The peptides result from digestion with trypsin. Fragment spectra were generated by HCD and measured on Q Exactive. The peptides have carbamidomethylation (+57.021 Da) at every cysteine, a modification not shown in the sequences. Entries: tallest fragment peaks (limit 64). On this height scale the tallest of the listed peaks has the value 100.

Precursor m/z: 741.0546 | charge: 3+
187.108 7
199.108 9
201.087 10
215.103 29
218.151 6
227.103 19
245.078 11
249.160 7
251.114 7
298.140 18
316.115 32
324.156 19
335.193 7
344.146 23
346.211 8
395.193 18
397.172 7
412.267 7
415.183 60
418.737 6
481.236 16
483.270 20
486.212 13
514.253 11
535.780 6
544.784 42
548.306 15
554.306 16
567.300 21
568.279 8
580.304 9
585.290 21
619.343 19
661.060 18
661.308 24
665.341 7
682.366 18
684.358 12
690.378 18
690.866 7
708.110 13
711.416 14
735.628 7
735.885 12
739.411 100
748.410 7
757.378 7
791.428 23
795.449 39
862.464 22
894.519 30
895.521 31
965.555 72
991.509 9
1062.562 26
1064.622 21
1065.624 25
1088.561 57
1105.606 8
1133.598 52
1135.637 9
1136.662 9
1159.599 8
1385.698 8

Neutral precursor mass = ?
By the relation M = (m/z − 1.00728) × 3, M is 2220.142 Da.

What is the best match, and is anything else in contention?
  IRAAPTEPPEAPEATAAGGVTSK (high)

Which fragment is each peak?
298.140 -> PEA internal, 324.156 -> EPP internal, 335.193 -> y3, 395.193 -> PPEA internal, 412.267 -> b4, 418.737 -> b8^2, 535.780 -> y12-18^2, 544.784 -> y12^2, 548.306 -> y6, 567.300 -> b11^2, 580.304 -> y13^2, 619.343 -> y7, 690.378 -> y8, 711.416 -> a7, 739.411 -> b7, 791.428 -> y9, 862.464 -> y10, 991.509 -> y11, 1062.562 -> b10, 1088.561 -> y12, 1105.606 -> a11, 1133.598 -> b11, 1159.599 -> y13, 1385.698 -> y15
Apparently also in the isolation window: VDEAVAVLQAHQAK/2 at m/z 739.90, with 215.103 -> b2, 218.151 -> y2, 344.146 -> b3, 346.211 -> y3, 415.183 -> b4, 483.270 -> y4, 514.253 -> b5, 554.306 -> y5, 585.290 -> b6, 682.366 -> y6, 684.358 -> b7, 795.449 -> y7, 894.519 -> y8, 965.555 -> y9, 1064.622 -> y10